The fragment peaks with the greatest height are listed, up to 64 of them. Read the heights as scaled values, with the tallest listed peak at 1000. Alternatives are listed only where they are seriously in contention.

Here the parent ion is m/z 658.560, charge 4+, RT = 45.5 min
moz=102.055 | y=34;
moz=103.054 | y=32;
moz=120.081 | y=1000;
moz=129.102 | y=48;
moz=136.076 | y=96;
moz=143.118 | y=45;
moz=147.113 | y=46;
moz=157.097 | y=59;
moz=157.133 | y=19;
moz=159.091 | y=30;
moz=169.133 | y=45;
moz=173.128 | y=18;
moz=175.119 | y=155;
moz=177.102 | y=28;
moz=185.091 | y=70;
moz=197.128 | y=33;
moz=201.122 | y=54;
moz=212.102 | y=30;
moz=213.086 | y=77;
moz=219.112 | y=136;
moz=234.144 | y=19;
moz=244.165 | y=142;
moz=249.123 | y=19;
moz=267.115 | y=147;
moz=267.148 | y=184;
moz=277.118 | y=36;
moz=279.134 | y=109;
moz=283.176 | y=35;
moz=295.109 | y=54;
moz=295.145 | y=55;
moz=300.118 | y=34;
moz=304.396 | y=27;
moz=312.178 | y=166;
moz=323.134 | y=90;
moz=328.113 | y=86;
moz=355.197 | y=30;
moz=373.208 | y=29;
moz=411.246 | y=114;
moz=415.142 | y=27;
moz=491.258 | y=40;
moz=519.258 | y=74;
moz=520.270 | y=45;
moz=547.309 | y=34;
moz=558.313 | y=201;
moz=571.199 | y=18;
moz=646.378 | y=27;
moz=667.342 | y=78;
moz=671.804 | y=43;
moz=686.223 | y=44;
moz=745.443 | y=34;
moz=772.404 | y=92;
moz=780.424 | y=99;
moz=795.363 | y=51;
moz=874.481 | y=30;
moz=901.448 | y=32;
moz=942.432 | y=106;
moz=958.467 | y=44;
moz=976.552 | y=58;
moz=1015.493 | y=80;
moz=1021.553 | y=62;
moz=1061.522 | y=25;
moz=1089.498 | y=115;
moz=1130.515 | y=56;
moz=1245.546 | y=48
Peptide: no reliable match

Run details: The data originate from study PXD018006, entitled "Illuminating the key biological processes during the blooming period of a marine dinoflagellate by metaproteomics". The origin of the sample is Prorocentrum donghaiense. Trypsin digestion, Strata-X C18 desalting, high-pH reversed-phase fractionation into 10 fractions, each analysed twice by nano-LC-MS/MS on a Q Exactive HF, data-dependent top-30 acquisition, label-free. The digest was prepared with trypsin. Spectra were recorded on Q Exactive HF using HCD fragmentation.